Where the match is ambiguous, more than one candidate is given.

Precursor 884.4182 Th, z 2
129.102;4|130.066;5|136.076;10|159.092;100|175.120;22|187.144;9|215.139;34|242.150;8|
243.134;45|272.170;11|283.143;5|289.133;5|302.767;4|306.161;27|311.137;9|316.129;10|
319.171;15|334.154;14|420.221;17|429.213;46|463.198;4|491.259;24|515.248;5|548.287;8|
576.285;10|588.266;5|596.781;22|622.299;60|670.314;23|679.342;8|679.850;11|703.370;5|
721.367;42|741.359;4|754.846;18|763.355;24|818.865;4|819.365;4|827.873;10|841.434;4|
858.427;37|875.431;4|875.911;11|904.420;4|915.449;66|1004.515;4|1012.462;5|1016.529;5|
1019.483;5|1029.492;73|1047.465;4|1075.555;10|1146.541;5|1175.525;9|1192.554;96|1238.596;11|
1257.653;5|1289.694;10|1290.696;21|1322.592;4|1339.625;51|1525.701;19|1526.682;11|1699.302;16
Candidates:
  IEWFYNGHVMATGSR (confidence 99%)
Calculated mass: 1766.8199 Da; Mass error: +1.1 ppm; Explained intensity: 85%; Bond coverage: 13 of 14; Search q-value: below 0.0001; Observed mass: 1766.822 Da; Residues the ladder does not order: G13-S14
Assignments: imm(Y) 136.076, imm(W) 159.092, y1 175.120, a2 215.139, b2 243.134, FY-CO internal 283.143, WF-CO internal 306.161, FY internal 311.137, EW internal 316.129, y3 319.171, WF internal 334.154, y4 420.221, b3 429.213, EWF internal 463.198, y5 491.259, y10++ 515.248, a4 548.287, b4 576.285, y11-NH3++ 588.266, y11++ 596.781, y6 622.299, y12++ 670.314, y7 721.367, y13-NH3++ 754.846, y13++ 763.355, y14-H2O++ 818.865, y14-NH3++ 819.365, y14++ 827.873, y8 858.427, p-NH3++ 875.911, y9 915.449, y10-NH3 1012.462, y10 1029.492, b8 1047.465, b9 1146.541, y11-NH3 1175.525, y11 1192.554, y12-NH3 1322.592, y12 1339.625, y13 1525.701

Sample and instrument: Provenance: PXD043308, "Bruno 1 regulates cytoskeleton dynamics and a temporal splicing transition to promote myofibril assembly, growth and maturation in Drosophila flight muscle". Sampled organism(s): Drosophila melanogaster. The sample: material: flight muscle. Protease for the digest: trypsin. Instrument: Q Exactive HF, HCD.